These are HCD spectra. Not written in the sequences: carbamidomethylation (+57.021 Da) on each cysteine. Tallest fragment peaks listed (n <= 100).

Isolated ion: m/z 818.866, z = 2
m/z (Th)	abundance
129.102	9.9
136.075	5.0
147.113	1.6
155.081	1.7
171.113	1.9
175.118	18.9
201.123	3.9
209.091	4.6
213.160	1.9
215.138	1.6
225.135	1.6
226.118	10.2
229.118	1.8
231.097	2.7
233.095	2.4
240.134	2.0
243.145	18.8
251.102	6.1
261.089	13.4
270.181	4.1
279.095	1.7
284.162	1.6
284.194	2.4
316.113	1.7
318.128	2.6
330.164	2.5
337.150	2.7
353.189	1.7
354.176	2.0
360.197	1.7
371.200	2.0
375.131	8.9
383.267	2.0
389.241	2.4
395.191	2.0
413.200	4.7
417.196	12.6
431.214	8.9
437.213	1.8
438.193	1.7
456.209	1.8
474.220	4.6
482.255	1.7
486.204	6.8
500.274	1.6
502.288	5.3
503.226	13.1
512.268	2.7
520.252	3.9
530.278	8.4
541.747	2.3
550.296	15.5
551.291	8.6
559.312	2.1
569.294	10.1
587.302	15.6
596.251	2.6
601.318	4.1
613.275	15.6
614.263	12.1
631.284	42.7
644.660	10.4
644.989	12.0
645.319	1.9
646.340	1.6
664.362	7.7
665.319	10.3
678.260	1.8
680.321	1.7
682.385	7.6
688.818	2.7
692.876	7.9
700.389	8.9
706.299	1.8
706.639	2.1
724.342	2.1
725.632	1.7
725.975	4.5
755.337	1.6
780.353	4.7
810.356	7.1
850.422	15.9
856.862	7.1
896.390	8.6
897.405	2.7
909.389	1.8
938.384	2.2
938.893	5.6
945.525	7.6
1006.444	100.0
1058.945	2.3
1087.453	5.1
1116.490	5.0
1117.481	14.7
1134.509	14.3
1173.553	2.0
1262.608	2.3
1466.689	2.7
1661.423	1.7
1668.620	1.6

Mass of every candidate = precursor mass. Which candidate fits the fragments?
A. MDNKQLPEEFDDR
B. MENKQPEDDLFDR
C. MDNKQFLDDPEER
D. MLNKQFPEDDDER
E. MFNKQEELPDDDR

The answer is B.

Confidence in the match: 99%
Annotated peaks: y(8) = 1006.444 | b(5) = 631.284 | y(1) = 175.118 | int(NK) = 243.145 | b(5)-H2O = 613.275 | y(4) = 550.296 | y(9)-NH3 = 1117.481 | y(9) = 1134.509 | b(2) = 261.089 | b(4) = 503.226 | b(5)-NH3 = 614.263 | y(5) = 665.319 | int(QP) = 226.118 | b(3) = 375.131 | precursor-NH3^2 = 810.356 | b(4)-NH3 = 486.204 | y(9)-H2O = 1116.490 | y(6) = 780.353 | int(DL-CO) = 201.123 | y(11)^2 = 688.818 | a(2) = 233.095 | y(10) = 1262.608 | int(NKQ) = 371.200 | y(7) = 909.389 | int(DL) = 229.118 | y(3) = 437.213 | y(11)-NH3^2 = 680.321